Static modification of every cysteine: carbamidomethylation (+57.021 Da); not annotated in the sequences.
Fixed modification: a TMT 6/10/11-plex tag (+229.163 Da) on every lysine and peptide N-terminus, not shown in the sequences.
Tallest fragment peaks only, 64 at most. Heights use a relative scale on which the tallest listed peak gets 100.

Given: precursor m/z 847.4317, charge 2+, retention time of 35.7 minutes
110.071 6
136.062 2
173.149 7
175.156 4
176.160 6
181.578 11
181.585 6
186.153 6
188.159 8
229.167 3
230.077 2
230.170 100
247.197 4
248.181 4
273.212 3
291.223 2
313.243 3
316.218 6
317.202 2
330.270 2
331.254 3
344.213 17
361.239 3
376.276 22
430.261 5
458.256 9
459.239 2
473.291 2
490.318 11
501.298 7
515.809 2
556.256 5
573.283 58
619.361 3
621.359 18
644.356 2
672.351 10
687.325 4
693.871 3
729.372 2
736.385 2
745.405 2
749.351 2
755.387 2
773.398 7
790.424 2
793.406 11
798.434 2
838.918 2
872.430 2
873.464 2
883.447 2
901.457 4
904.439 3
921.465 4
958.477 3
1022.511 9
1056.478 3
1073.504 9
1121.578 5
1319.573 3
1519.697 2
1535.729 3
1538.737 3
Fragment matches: y1 +K = 376.276, y2 +N = 490.318, y3 +M = 621.359, y4 +D = 736.385, y5 +G = 793.406, y6 +Q = 921.465, y7 +T = 1022.511, y8 +V = 1121.578, b1 +N = 344.213, b2 +N = 458.256, b3 +D = 573.283, b4 +V = 672.351, b5 +T = 773.398, b6 +Q = 901.457, b7 +G = 958.477, b8 +D = 1073.504, y2-17 = 473.291, y6-17 = 904.439, b3-17 = 556.256, b5-18 = 755.387, b6-18 = 883.447, b8-17 = 1056.478, a1 = 316.218, a2 = 430.261, a4 = 644.356, a5 = 745.405, a6 = 873.464, p-17^2+ = 838.918, int. ND = 230.077, cleaved tag = 230.170
Putative peptide: NNDVTQGDMNK - firm, 99%
PTMs: only the fixed ones
Chemical formula: C63[13C]8H118N18[15N]2O25S
Monoisotopic mass: 1692.8507 Da
Bonds covered: 10 of 10
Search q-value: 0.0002
Order not fixed by the main ion series: none

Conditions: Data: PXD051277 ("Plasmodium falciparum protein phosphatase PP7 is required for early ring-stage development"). The specimen is from Plasmodium falciparum 3D7. Digestion enzyme: trypsin. Precursors were fragmented using HCD; instrument: Orbitrap Eclipse.